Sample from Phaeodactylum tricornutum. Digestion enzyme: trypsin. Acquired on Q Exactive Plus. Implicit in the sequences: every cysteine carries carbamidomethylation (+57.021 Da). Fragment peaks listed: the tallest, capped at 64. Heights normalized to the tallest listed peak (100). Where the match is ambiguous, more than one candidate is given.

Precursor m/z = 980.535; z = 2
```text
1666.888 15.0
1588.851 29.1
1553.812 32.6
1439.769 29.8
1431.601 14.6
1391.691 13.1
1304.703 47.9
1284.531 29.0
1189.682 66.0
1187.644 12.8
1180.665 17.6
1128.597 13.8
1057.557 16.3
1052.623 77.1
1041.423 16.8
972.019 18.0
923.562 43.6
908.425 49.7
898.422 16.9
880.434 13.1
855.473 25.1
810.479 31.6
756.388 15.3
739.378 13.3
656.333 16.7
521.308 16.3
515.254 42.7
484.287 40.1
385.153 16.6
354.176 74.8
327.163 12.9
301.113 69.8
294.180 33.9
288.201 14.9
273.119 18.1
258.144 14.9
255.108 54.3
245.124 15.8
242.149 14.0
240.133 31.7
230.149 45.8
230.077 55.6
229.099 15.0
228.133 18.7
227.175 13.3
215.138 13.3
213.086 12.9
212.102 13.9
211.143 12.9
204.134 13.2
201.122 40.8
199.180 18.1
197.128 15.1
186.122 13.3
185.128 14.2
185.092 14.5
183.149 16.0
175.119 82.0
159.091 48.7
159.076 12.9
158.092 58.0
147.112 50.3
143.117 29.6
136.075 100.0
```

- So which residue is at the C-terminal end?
  Lysine, i.e. K.

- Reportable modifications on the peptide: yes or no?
  The answer is no.

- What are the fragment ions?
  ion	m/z
y(1)	147.112
y(2)	294.180
b(4)	484.287
y(4)	521.308
b(7)	810.479
b(8)	923.562
precursor-NH3²⁺	972.019
b(9)	1052.623
b(10)	1180.665
b(12)	1439.769
b(13)	1553.812
b(14)	1666.888

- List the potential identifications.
    RLVDLNVIEQCVNLFK (firm)